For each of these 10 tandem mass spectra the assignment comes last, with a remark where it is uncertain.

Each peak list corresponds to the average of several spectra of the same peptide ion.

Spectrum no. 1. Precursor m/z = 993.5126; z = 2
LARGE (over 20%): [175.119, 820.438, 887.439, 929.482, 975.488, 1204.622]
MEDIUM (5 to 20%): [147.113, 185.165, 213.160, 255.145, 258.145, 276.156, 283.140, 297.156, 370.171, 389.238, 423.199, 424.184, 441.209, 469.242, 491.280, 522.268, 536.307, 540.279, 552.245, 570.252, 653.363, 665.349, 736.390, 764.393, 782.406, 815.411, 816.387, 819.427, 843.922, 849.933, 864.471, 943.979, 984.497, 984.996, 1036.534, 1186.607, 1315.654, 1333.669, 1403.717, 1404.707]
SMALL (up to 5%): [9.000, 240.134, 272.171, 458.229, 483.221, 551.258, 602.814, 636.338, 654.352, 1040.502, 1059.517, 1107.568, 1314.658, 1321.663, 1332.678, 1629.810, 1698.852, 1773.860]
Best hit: VLSGPQ(deam)AQPAGDKAEFIEK, 0.85; alternatively VLSGPQAQ(deam)PAGDKAEFIEK, 0.15
Chemical formula: C88H140N22O30 | Theoretical neutral mass: 1985.0106 Da
Fragment matches, taking the likeliest candidate: 147.113 is y1; 185.165 is a2; 213.160 is b2; 258.145 is y2-H2O; 276.156 is y2; 297.156 is int(AQP); 389.238 is y3; 469.242 is int(PAGDK); 536.307 is y4; 540.279 is int(PAGDKA); 602.814 is y11^2; 636.338 is b7-H2O; 654.352 is b7; 665.349 is y5; 736.390 is y6; 764.393 is b8-H2O; 782.406 is b8; 815.411 is y15^2; 843.922 is y16^2; 887.439 is y17^2; 943.979 is y18^2; 984.497 is precursor-H2O^2; 984.996 is precursor-NH3^2; 1036.534 is y9; 1107.568 is y10; 1186.607 is y11-H2O; 1204.622 is y11; 1314.658 is y12-H2O; 1315.654 is y12-NH3; 1321.663 is b14; 1332.678 is y12; 1403.717 is y13; 1404.707 is y13 iso1; 1629.810 is y15; 1773.860 is y17

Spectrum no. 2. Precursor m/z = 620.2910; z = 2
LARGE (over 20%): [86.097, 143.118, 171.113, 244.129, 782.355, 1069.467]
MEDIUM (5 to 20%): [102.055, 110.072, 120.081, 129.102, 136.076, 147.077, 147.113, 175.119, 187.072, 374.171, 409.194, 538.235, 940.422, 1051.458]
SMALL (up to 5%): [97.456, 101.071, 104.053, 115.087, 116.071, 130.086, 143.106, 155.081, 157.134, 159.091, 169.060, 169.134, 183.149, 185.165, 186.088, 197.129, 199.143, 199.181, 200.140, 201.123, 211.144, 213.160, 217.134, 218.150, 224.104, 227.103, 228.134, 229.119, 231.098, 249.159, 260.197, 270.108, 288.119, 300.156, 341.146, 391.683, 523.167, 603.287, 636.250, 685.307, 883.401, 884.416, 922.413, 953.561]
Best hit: AVEGTPFEC(mmts)LK, 0.99
Chemical formula: C54H86N12O17S2 | Theoretical neutral mass: 1238.5675 Da
Fragment matches: 86.097 is Imm-L/I; 102.055 is Imm-E; 120.081 is Imm-F; 129.102 is y1-H2O; 130.086 is y1-NH3; 143.118 is a2; 147.113 is y1; 169.060 is int(EG-H2O); 171.113 is b2; 187.072 is int(EG); 201.123 is int(VE-CO); 229.119 is int(VE); 260.197 is y2; 270.108 is int(EGT-H2O); 288.119 is int(EGT); 300.156 is b3; 374.171 is int(PFE); 391.683 is y6^2; 409.194 is y3; 523.167 is int(PFEC(mmts)); 538.235 is y4; 636.250 is int(PFEC(mmts)L); 685.307 is y5; 782.355 is y6; 883.401 is y7; 884.416 is y7 iso1; 922.413 is y8-H2O; 940.422 is y8; 1051.458 is y9-H2O; 1069.467 is y9

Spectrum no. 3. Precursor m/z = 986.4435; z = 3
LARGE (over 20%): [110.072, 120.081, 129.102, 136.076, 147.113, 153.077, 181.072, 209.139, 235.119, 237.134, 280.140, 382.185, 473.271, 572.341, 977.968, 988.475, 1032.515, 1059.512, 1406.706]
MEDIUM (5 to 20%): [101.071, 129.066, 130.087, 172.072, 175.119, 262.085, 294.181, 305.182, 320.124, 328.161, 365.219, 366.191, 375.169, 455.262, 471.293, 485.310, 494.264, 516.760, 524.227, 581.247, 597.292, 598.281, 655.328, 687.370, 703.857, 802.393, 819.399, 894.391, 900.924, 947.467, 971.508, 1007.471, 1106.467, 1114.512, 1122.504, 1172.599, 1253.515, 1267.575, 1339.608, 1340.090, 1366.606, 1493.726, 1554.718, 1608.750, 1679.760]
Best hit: HVFNGM(co2)GYDGDNISPHLAWDDVPAGTK, 0.99
Chemical formula: C130H185N35O43S | Theoretical neutral mass: 2956.3086 Da
Fragment matches: 101.071 is int(AG-CO); 110.072 is Imm-H; 120.081 is Imm-F; 129.066 is int(AG); 129.102 is y1-H2O; 130.087 is y1-NH3; 136.076 is Imm-Y; 147.113 is y1; 172.072 is int(NG); 209.139 is a2; 235.119 is int(PH); 237.134 is b2; 305.182 is y3; 366.191 is b3-H2O; 455.262 is y5-H2O; 473.271 is y5; 572.341 is y6; 655.328 is y12^2; 687.370 is y7; 703.857 is y13^2; 802.393 is y8; 988.475 is y9; 1059.512 is y10; 1114.512 is y21^2; 1172.599 is y11; 1406.706 is y13; 1493.726 is y14

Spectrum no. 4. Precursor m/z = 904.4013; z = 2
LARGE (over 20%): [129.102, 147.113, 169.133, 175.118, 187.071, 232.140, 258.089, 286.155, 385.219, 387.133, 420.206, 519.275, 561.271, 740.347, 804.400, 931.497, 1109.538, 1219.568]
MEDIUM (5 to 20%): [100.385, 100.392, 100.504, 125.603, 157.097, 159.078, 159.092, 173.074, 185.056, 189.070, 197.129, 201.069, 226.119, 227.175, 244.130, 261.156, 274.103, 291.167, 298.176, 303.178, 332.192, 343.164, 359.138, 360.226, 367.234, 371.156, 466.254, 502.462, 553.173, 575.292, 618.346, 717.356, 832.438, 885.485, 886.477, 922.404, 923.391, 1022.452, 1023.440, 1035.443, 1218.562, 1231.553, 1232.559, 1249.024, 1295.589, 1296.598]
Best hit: (carb)-NGNPSGEGFTSGVTNNGR, 0.90
Chemical formula: C71H110N26O30 | Theoretical neutral mass: 1806.7881 Da
Fragment matches: 175.118 is y1; 232.140 is y2; 561.271 is y5; 717.356 is y7; 740.347 is y15^2; 804.400 is y8; 1109.538 is y11; 1295.589 is y13; 1296.598 is y13 iso1

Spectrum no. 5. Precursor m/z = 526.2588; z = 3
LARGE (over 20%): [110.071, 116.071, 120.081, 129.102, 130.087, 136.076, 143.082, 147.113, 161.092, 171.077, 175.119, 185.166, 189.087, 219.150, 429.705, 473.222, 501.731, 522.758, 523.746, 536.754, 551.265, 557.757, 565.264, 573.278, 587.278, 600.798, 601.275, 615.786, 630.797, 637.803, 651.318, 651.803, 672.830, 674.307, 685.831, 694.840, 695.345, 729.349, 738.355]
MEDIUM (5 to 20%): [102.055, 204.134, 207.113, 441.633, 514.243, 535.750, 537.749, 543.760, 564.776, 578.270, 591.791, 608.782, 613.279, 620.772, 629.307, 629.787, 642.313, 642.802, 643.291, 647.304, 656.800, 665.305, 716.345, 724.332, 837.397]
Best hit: TSSTGLVYQVVEAGK + a potassium ion in place of a proton (+37.956 Da) (site open), 0.90
Fragment matches: 129.102 is y1-H2O; 130.087 is y1-NH3; 136.076 is Imm-Y; 147.113 is y1; 161.092 is a2; 171.077 is b2-H2O; 189.087 is b2; 204.134 is y2; 591.791 is y11-H2O^2; 600.798 is y11^2; 642.313 is y12-H2O^2; 642.802 is y12-NH3^2; 651.318 is y12^2; 685.831 is y13-H2O^2; 694.840 is y13^2; 695.345 is y13^2 iso1; 729.349 is y14-H2O^2; 738.355 is y14^2

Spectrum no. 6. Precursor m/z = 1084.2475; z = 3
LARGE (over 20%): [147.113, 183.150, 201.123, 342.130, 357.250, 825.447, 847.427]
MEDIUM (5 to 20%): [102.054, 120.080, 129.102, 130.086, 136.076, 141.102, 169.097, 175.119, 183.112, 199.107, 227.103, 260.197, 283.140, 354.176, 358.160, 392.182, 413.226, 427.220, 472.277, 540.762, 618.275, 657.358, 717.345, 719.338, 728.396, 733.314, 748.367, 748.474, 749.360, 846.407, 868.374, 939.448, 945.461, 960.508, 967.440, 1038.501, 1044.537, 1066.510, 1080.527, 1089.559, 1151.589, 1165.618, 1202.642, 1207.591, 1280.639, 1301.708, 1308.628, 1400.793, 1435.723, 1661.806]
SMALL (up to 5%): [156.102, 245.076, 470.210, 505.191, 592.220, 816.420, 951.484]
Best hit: M(ox)SLLNVPAGKDLPEDIYVVIEIPANADPIK, 0.35; alternatively MSLLNVP(ox)AGKDLPEDIYVVIEIPANADPIK, 0.10; alternatively MSLLNVPAGKDLP(ox)EDIYVVIEIPANADPIK, 0.10; alternatively anything else, 0.45
Fragment matches, taking the likeliest candidate: 102.054 is Imm-E; 129.102 is y1-H2O; 130.086 is y1-NH3; 136.076 is Imm-Y; 147.113 is y1; 260.197 is y2; 283.140 is int(PAN); 342.130 is int(PED); 354.176 is int(PANA); 357.250 is y3; 358.160 is int(EDI); 392.182 is int(DIY); 413.226 is y8^2; 472.277 is y4; 618.275 is int(PEDIY); 657.358 is y6; 717.345 is int(PEDIYV); 728.396 is y7; 825.447 is y8

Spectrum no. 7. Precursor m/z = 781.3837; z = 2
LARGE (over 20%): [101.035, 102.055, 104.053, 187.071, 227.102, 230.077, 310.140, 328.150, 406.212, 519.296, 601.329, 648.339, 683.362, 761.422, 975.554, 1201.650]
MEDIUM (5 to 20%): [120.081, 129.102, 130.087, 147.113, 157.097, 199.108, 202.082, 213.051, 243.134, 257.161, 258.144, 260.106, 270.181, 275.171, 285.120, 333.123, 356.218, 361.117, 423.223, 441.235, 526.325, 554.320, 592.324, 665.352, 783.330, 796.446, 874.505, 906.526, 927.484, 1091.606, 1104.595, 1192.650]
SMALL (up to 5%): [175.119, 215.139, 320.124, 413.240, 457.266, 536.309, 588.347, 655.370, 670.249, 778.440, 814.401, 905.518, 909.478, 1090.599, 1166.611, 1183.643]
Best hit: (carb)-GEMPETLLEIMQK, 0.99
Chemical formula: C66H112N16O23S2 | Theoretical neutral mass: 1560.7528 Da
Fragment matches: 101.035 is b1; 102.055 is Imm-E; 104.053 is Imm-M; 129.102 is y1-H2O; 130.087 is y1-NH3; 147.113 is y1; 199.108 is int(PE-CO); 202.082 is a2; 215.139 is int(TL); 227.102 is int(PE); 230.077 is b2; 243.134 is int(LE); 257.161 is y2-H2O; 258.144 is y2-NH3; 260.106 is int(MQ); 275.171 is y2; 310.140 is int(PET-H2O); 328.150 is int(PET); 333.123 is a3; 356.218 is int(LLE); 361.117 is b3; 406.212 is y3; 441.235 is int(PETL); 457.266 is int(ETLL); 519.296 is y4; 554.320 is int(PETLL); 592.324 is y10-H2O^2; 601.329 is y10^2; 648.339 is y5; 670.249 is b6-H2O; 683.362 is int(PETLLE); 761.422 is y6; 783.330 is b7-H2O; 874.505 is y7; 975.554 is y8; 1104.595 is y9; 1183.643 is y10-H2O; 1201.650 is y10

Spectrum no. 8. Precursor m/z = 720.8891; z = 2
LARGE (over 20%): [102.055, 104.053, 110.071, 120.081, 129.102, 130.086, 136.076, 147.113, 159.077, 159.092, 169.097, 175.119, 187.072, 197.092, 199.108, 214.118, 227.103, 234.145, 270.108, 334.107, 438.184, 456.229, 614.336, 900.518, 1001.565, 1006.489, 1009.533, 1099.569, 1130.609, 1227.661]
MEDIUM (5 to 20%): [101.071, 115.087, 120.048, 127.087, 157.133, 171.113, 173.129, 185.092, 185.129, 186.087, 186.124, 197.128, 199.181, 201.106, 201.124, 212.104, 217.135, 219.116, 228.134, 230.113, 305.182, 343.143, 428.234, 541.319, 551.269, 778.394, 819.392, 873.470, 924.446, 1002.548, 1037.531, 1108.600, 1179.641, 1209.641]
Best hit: VNPETTLFLVASK with a sodium ion in place of a proton (+21.982 Da); the site is not settled, 0.90
Fragment matches: 102.055 is Imm-E; 120.081 is Imm-F; 169.097 is y1; 186.124 is a2; 197.092 is b2-NH3; 214.118 is b2; 614.336 is y11^2; 900.518 is y8; 1001.565 is y9; 1130.609 is y10; 1209.641 is y11-H2O; 1227.661 is y11

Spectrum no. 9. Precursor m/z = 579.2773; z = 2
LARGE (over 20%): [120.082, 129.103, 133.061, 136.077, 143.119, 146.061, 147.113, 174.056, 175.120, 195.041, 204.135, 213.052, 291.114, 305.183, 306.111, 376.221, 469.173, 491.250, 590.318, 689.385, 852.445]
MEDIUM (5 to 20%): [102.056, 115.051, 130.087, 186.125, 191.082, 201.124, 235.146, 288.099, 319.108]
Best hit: DW(kyn)YVVDATGK, 0.99
Chemical formula: C52H76N12O18 | Theoretical neutral mass: 1156.5401 Da
Fragment matches: 129.103 is y1-H2O; 130.087 is y1-NH3; 136.077 is Imm-Y; 147.113 is y1; 186.125 is y2-H2O; 204.135 is y2; 288.099 is b2-H2O; 305.183 is y3; 306.111 is b2; 376.221 is y4; 469.173 is b3; 491.250 is y5; 590.318 is y6; 689.385 is y7; 852.445 is y8

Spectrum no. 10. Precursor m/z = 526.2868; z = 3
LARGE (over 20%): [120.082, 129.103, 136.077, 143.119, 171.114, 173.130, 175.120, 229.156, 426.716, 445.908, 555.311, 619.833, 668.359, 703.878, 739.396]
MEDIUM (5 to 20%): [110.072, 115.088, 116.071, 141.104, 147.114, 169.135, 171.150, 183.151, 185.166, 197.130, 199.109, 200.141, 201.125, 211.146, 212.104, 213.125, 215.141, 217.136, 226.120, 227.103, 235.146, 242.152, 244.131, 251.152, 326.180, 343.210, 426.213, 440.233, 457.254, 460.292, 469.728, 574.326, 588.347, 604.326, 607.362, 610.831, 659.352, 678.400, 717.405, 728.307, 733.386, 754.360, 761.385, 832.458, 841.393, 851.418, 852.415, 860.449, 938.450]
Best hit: VAAPESLAVLFNPAR with a sodium ion in place of a proton (+21.982 Da); the site is not settled, 0.90
Fragment matches: 120.082 is Imm-F; 143.119 is a2; 171.114 is b2; 173.130 is int(SL-CO); 199.109 is int(PE-CO); 201.125 is int(SL); 212.104 is int(NP); 227.103 is int(PE); 242.152 is b3; 445.908 is y12^3; 555.311 is y10^2; 610.831 is y11-H2O^2; 619.833 is y11^2; 659.352 is y12-H2O^2; 668.359 is b7; 703.878 is y13^2; 739.396 is b8

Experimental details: Biological source: Escherichia coli. The method of fragmentation was HCD.